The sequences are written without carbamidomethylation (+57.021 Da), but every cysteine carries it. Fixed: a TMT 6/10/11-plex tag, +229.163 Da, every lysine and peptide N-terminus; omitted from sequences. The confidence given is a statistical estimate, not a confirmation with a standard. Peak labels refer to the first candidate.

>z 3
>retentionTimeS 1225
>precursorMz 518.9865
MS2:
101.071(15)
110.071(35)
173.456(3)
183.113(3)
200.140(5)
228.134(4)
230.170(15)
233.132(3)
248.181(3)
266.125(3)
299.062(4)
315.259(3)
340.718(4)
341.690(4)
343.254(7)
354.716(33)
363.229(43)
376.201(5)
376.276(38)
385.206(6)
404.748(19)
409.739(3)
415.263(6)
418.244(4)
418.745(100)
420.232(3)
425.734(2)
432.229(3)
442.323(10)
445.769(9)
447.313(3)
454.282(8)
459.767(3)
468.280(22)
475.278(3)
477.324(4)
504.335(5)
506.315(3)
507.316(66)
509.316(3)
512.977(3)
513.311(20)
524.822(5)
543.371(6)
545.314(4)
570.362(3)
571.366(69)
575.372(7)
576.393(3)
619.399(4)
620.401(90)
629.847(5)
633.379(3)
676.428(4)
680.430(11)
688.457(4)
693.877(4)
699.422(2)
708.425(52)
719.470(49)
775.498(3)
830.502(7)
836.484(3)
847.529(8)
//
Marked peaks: 376.276 [y1 +K] | 507.316 [y2 +M] | 620.401 [y3 +L] | 719.470 [y4 +V] | 847.529 [y5 +Q] | 343.254 [b1 +I] | 442.323 [b2 +V] | 571.366 [b3 +E] | 708.425 [b4 +H] | 354.716 [b4^2] | 836.484 [b5 +Q] | 418.745 [b5^2] | 468.280 [b6^2 +V] | 524.822 [b7^2 +L] | 830.502 [y5-NH3] | 409.739 [b5-H2O^2] | 459.767 [b6-NH3^2] | 315.259 [a1] | 543.371 [a3] | 680.430 [a4] | 513.311 [parent-NH3^3] | 200.140 [int QV-CO] | 228.134 [int QV] | 266.125 [int HQ] | 101.071 [immonium Q] | 110.071 [immonium H] | 230.170 [intact tag]
ID: IVEHQVLMK (very strong, 99%)
Modified residues: only the fixed ones
Calculated mass: 1553.9369 Da
Precursor mass error: +0.5 ppm
Explained intensity: 77%
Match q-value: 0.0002
Protein match: Calcium/calmodulin-dependent protein kinase type IV (CAMK4, Q16566)
Observed mass: 1553.938 Da
Order taken from the database: none

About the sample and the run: Species sampled: Homo sapiens. Sample details: material: sperm from semen; clinical group: normal. Cleaved with trypsin. Measured on Orbitrap Fusion (HCD).